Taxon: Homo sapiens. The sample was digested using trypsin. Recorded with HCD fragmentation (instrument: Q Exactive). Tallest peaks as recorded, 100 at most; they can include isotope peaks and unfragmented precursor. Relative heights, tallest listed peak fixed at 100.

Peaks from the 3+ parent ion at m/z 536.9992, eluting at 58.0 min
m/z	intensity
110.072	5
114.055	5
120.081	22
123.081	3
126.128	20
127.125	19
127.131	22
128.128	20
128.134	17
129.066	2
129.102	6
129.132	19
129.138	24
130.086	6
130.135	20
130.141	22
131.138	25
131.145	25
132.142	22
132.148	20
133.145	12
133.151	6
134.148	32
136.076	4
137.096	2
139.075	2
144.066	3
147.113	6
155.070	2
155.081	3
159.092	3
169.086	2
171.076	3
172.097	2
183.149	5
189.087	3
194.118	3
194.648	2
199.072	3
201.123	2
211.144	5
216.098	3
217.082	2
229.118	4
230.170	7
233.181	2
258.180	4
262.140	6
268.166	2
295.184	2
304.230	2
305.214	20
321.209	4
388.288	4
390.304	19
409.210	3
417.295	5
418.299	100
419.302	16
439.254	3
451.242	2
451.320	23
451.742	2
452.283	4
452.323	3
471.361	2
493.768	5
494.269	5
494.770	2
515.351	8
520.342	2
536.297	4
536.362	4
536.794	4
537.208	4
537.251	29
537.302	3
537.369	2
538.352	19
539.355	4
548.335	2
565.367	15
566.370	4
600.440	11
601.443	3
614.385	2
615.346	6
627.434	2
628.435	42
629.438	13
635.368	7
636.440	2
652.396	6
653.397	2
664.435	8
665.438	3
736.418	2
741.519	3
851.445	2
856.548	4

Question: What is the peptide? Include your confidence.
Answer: {"[TMTpro]-LPLLDTNSK[TMTpro]": "very strong"}

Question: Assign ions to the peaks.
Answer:
451.32	y1 +K[TMTpro]
652.40	y3 +NS
418.30	b1 +[TMTpro]-L
515.35	b2 +P
628.44	b3 +L
741.52	b4 +L
856.55	b5 +D
520.34	y2-H2O
635.37	y3-NH3
736.42	y4-NH3
851.45	y5-NH3
390.30	a1
600.44	a3
183.15	int. PL-CO
189.09	int. DT-CO
199.07	int. DT-H2O
201.12	int. LD-CO
211.14	int. PL
216.10	int. TN
217.08	int. DT
229.12	int. LD
439.25	int. PLLD
305.21	whole tag
126.13	reporter
127.13	reporter
127.13	reporter
128.13	reporter
128.13	reporter
129.13	reporter
129.14	reporter
130.14	reporter
130.14	reporter
131.14	reporter
131.15	reporter
132.14	reporter
132.15	reporter
133.15	reporter
133.15	reporter
134.15	reporter
419.30	b1 iso1
452.32	y1 iso1
601.44	a3 iso1
629.44	b3 iso1
653.40	y3 iso1

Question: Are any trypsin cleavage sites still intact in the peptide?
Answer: Missed sites: 0.

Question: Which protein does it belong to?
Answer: Maestro heat-like repeat-containing protein family member 1 (MROH1, Q8NDA8), residues 397 to 405.

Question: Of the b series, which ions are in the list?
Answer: b1, b2, b3, b4 and b5.

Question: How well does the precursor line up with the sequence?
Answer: The calculated m/z comes out at 536.9987, for an error of +0.9 ppm.